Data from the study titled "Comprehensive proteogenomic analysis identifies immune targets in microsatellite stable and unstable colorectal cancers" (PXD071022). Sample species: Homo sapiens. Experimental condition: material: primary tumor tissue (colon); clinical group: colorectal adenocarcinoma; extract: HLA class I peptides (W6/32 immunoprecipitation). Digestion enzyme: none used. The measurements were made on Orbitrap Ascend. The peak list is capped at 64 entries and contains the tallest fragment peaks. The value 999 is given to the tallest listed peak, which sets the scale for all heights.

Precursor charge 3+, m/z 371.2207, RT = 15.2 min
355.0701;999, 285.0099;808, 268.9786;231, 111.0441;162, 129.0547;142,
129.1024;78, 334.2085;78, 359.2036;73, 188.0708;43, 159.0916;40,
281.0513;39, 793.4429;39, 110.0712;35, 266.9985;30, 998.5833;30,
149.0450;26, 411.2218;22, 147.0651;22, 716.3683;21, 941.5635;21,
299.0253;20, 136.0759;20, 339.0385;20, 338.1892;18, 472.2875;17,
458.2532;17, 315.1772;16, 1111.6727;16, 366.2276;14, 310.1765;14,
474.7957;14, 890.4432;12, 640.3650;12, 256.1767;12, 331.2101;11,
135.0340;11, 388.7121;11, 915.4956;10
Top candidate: RTTITTKKY - 90%
Molecular formula: C49H86N14O15
Calculated monoisotopic mass: 1110.6397 Da
Error: +0.5 ppm
Intensity explained: 5%
Bond coverage: 3 of 8
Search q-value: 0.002
Protein: Protein POF1B (POF1B, Q8WVV4)
Species: Homo sapiens
Explained peaks:
mz,ion
359.2036,b3
136.0759,imm(Y)
472.2875,b4
310.1765,y2
640.3650,y5
331.2101,a3